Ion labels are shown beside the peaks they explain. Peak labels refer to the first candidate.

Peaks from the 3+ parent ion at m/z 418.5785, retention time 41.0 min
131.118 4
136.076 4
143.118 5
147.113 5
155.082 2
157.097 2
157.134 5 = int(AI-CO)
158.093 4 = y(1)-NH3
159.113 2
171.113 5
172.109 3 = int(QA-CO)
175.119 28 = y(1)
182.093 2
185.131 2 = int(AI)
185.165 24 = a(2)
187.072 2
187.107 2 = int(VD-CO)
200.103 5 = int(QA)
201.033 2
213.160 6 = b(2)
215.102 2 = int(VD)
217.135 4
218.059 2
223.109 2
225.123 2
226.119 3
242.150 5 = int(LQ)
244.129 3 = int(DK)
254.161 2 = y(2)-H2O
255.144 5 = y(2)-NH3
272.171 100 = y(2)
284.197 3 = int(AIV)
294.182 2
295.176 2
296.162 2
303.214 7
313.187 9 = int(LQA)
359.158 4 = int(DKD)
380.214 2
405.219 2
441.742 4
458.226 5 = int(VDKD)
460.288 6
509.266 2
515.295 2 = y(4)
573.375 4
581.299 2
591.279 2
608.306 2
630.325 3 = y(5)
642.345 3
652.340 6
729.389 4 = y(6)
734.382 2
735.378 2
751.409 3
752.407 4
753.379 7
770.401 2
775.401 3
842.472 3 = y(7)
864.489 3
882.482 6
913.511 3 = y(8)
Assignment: VLQAIVDKDPR, probability 99%
Chemical formula: C55H96N16O17
Theoretical neutral mass: 1252.7139 Da
Precursor mass error: -0.2 ppm
Intensity explained: 64%
Bond coverage: 8 of 10
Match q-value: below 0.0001
Protein: Uncharacterized protein (Rmet_4345, Q1LF66)
Protein's organism: Cupriavidus metallidurans
Neutral mass: 1252.714 Da

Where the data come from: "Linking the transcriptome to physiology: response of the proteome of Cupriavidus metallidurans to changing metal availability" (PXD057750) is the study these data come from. Organism of origin: Cupriavidus metallidurans CH34. Sample conditions: medium: Tris-buffered mineral salt medium with sodium gluconate. Peptides were generated by digestion with trypsin. The peptide ions were fragmented by HCD; the mass spectrometer was Orbitrap Exploris 480.